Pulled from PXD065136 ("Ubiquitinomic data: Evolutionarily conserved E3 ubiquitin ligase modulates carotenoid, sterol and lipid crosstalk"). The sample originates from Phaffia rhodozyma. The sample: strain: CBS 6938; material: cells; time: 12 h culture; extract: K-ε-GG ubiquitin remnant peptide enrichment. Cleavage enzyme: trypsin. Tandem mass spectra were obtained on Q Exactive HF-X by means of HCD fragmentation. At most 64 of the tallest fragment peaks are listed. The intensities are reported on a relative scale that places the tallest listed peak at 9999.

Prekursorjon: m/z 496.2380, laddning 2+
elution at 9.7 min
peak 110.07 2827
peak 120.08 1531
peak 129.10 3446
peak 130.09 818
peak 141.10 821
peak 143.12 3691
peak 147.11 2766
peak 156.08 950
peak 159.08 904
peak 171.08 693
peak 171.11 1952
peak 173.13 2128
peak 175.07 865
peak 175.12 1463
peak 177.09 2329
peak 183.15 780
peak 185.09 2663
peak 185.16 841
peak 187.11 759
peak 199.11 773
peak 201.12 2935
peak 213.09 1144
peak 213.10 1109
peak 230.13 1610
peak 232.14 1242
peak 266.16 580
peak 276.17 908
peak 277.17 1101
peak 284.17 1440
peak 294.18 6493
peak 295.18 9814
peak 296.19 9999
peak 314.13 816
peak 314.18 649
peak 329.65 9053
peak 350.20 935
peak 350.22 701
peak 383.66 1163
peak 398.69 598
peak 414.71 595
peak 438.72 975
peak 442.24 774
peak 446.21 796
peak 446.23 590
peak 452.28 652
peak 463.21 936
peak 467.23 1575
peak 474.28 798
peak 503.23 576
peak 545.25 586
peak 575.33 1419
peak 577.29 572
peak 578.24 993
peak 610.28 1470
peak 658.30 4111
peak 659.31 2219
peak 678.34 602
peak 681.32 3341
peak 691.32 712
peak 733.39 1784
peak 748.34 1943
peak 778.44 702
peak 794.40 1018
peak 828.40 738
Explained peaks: 177.09: y2, 577.29: y5, 678.34: y6, 438.72: y8^2+, 213.09: b2, 314.13: b3, 159.08: y2-18, 185.09: a2
Sequence: DPTTK(+114.04)ASSA, 90%
Mods: a diglycine remnant of ubiquitin on K5 | Elemental formula: C39H66N12O18 | Intensity explained: 9% | Bond coverage: 5 of 8 | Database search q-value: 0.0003 | Observed mass: 990.461 Da